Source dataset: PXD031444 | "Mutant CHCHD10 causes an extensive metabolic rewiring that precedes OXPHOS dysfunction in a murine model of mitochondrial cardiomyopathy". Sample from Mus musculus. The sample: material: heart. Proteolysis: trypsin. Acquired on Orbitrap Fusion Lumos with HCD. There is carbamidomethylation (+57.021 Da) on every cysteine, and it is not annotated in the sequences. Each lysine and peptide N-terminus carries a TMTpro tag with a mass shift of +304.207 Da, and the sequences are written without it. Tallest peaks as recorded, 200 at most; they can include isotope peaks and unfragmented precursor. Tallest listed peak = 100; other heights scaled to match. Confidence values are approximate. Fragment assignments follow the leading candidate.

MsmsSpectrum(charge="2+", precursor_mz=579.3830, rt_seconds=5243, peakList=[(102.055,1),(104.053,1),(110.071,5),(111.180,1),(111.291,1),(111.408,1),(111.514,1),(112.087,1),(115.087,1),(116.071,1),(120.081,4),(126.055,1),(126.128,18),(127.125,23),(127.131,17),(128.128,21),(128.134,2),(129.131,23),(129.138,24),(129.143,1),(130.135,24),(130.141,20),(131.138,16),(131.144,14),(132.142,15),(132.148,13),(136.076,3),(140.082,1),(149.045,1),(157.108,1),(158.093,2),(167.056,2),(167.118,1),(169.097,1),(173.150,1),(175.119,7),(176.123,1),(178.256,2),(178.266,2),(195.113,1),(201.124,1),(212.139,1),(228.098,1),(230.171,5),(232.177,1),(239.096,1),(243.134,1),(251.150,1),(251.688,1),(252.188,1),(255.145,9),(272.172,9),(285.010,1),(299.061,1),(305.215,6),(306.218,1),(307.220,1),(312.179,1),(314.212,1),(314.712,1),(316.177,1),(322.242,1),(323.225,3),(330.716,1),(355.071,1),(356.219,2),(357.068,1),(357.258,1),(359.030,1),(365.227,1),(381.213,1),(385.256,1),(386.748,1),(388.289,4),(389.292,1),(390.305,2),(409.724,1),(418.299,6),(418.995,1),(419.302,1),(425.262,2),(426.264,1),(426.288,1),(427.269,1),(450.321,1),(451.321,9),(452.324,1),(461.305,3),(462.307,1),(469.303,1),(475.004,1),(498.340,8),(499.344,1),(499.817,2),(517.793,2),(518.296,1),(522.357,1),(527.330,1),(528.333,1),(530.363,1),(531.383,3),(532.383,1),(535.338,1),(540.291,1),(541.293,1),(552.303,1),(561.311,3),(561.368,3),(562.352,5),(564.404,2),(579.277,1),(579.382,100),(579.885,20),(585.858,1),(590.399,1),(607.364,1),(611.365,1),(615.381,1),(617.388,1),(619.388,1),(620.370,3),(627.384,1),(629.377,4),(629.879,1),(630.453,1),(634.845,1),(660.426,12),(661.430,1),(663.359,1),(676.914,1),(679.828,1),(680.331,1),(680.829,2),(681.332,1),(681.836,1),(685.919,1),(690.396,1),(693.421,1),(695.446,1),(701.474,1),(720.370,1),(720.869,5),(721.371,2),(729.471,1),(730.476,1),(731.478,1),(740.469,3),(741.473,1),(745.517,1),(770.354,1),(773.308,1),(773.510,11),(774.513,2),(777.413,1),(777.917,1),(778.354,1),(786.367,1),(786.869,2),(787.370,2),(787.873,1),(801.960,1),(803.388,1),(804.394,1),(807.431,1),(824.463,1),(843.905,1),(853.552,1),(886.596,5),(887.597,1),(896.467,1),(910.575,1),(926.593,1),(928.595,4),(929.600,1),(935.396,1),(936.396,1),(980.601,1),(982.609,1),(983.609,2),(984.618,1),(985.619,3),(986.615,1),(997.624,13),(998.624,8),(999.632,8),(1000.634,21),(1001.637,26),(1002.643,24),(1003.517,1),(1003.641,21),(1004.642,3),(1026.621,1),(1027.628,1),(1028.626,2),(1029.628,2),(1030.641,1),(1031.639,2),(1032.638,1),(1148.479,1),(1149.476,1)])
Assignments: y1 +R 175.119 | y2 +P 272.172 | y3 +I 385.256 | y4 +L 498.340 | y5 +E 627.384 | y6 +L 740.469 | b1 +I 418.299 | b2 +L 531.383 | b3 +E 660.426 | b4 +L 773.510 | b5 +I 886.596 | y1-H2O 157.108 | y1-NH3 158.093 | y2-NH3 255.145 | a1 390.305 | a4 745.517 | p++ 579.382 | int LEL 356.219 | int LELI 469.303 | immonium E 102.055 | immonium R-NH3 112.087 | tag ion 305.215 | tag reporter 126.128 | tag reporter 127.125 | tag reporter 127.131 | tag reporter 128.128 | tag reporter 128.134 | tag reporter 129.131 | tag reporter 129.138 | tag reporter 129.143 | tag reporter 130.135 | tag reporter 130.141 | tag reporter 131.138 | tag reporter 131.144 | tag reporter 132.142 | tag reporter 132.148 | y1 M+1 176.123 | tag ion M+1 306.218 | b1 M+1 419.302 | y4 M+1 499.344 | b2 M+1 532.383 | p++ M+1 579.885 | b3 M+1 661.430 | y6 M+1 741.473 | b4 M+1 774.513 | b5 M+1 887.597
What it could be:
1) ILELIPR (prob. 0.95)
Calculated mass: 1156.7504 Da; Bonds covered: 6 of 6; Neutral mass: 1156.751 Da; Stretches of unproven order: none